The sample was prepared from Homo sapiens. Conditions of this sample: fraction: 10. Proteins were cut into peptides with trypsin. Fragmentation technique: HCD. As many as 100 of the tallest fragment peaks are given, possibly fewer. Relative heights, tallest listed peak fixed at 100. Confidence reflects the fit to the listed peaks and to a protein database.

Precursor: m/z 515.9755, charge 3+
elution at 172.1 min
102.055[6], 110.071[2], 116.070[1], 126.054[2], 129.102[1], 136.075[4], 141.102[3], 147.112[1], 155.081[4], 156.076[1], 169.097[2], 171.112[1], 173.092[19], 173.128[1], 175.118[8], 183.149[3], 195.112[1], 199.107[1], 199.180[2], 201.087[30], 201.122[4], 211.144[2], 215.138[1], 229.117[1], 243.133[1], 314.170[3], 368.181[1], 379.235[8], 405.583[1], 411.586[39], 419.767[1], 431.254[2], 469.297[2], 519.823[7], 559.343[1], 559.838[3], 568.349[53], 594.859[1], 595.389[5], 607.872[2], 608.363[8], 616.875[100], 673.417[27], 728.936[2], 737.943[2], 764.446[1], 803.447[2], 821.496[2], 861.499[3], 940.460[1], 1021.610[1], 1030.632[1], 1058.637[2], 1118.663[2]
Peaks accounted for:
175.118 y1 +R
595.389 y5
419.767 y7++ +SR
469.297 y8++ +V
519.823 y9++ +T
568.349 y10++ +P
616.875 y11++ +P
411.586 y11+++
673.417 y12++ +L
737.943 y13++ +E
201.087 b2 +AE
314.170 b3 +L
821.496 y7-NH3
1021.610 y9-NH3
1118.663 y10-NH3
559.343 y10-H2O++
559.838 y10-NH3++
607.872 y11-H2O++
608.363 y11-NH3++
728.936 y13-H2O++
173.092 a2
171.112 int. PT-CO
173.128 int. TV-CO
183.149 int. LP-CO
195.112 int. PP
199.107 int. PT
201.122 int. TV
211.144 int. LP
215.138 int. EL-CO
243.133 int. EL
102.055 Imm-E
Sequences that fit:
* AELPPTVSRPPLLR [99%]
Molecular formula: C70H120N20O19
Matched intensity: 88%
Bond coverage: 9 of 13
Taxon: Homo sapiens